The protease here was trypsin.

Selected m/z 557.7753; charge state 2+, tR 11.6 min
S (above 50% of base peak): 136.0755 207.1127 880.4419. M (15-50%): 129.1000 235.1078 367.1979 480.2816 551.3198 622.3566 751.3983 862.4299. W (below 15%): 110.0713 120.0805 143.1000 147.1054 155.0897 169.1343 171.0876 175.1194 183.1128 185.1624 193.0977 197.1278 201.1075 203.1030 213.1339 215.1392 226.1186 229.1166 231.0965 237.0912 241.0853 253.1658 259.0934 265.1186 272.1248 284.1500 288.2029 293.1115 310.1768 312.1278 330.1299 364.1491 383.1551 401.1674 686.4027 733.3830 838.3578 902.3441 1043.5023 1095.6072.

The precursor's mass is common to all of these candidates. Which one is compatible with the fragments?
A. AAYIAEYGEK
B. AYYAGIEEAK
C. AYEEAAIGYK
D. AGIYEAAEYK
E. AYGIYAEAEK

Candidate C, AYEEAAIGYK.

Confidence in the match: almost certain
Peak labels:
136.0755  imm. Y
207.1127  a2
231.0965  int(EE-CO)
235.1078  b2
259.0934  int(EE)
265.1186  int(YE-CO)
272.1248  int(EAA)
293.1115  int(YE)
310.1768  y2
330.1299  int(EEA)
364.1491  b3
367.1979  y3
401.1674  int(EEAA)
480.2816  y4
551.3198  y5
622.3566  y6
733.3830  y7-H2O
751.3983  y7
862.4299  y8-H2O
880.4419  y8
1043.5023  y9